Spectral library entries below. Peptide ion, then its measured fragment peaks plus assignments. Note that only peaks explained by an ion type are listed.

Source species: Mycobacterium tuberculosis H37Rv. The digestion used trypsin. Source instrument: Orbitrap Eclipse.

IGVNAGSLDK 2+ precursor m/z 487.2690
- 860.443	100.0 (y9)
- 843.426	7.1 (y9-NH3)
- 842.427	5.7 (y9-H2O)
- 803.427	21.0 (y8)
- 704.358	63.3 (y7)
- 687.334	13.2 (y7-NH3)
- 590.318	34.9 (y6)
- 519.280	36.0 (y5)
- 462.254	8.8 (y4)
- 375.224	8.2 (y3)
- 262.139	14.2 (y2)
- 171.112	17.8 (b2)
- 147.112	7.3 (y1)
- 143.117	6.8 (a2)
- 129.101	13.7 (y1-H2O)
Reliability: high

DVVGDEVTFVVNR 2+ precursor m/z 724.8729
- 1234.641	24.1 (y11)
- 1135.574	100.0 (y10)
- 1117.563	6.0 (y10-H2O)
- 1078.553	21.3 (y9)
- 963.524	28.0 (y8)
- 735.416	72.6 (y6)
- 634.369	24.9 (y5)
- 615.265	6.9 (b6)
- 487.301	15.4 (y4)
- 470.275	4.3 (y4-NH3)
- 401.168	14.8 (int VGDE)
- 388.231	14.7 (y3)
- 314.172	8.4 (b3)
- 302.099	6.3 (int GDE)
- 289.162	11.4 (y2)
- 272.126	11.6 (int VGD)
- 245.077	4.4 (int DE)
- 215.103	38.1 (b2)
- 197.092	5.1 (b2-H2O)
- 187.108	66.7 (a2)
- 175.119	14.3 (y1)
- 120.081	13.0 (imm. F)
Reliability: high

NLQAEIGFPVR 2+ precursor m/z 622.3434
- 1016.551	71.7 (y9)
- 999.530	19.5 (y9-NH3)
- 888.493	100.0 (y8)
- 817.458	45.5 (y7)
- 688.416	46.1 (y6)
- 575.330	66.2 (y5)
- 518.309	11.1 (y4)
- 499.776	17.6 (y9-H2O++)
- 409.229	15.8 (y7++)
- 371.241	30.6 (y3)
- 356.193	21.9 (b3)
- 354.214	16.9 (y3-NH3)
- 339.167	7.0 (b3-NH3)
- 329.146	7.7 (int QAE)
- 328.195	6.6 (a3)
- 228.134	28.8 (b2)
- 211.109	6.9 (b2-NH3)
- 200.139	61.8 (a2)
- 200.104	8.5 (int QA)
- 197.127	6.8 (int PV)
- 175.119	26.6 (y1)
- 171.113	7.0 (int IG)
- 120.081	24.9 (imm. F)
Reliability: high

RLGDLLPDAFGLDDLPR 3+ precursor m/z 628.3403
- 1215.604	12.8 (y11)
- 1155.608	19.1 (b11)
- 1003.536	23.8 (y9)
- 951.519	39.3 (b9)
- 932.489	34.4 (y8)
- 880.493	49.9 (b8)
- 863.473	11.3 (b8-NH3)
- 785.417	85.9 (y7)
- 728.393	22.4 (y6)
- 711.377	14.9 (y6-NH3)
- 668.410	100.0 (b6)
- 640.418	27.2 (a6)
- 615.311	51.0 (y5)
- 555.328	30.1 (b5)
- 500.282	20.5 (y4)
- 442.242	28.0 (b4)
- 385.255	25.7 (y3)
- 284.124	32.7 (int PDA)
- 272.173	11.0 (y2)
- 255.143	9.1 (y2-NH3)
- 213.087	33.7 (int PD)
- 175.118	20.1 (y1)
- 120.081	50.4 (imm. F)
Reliability: high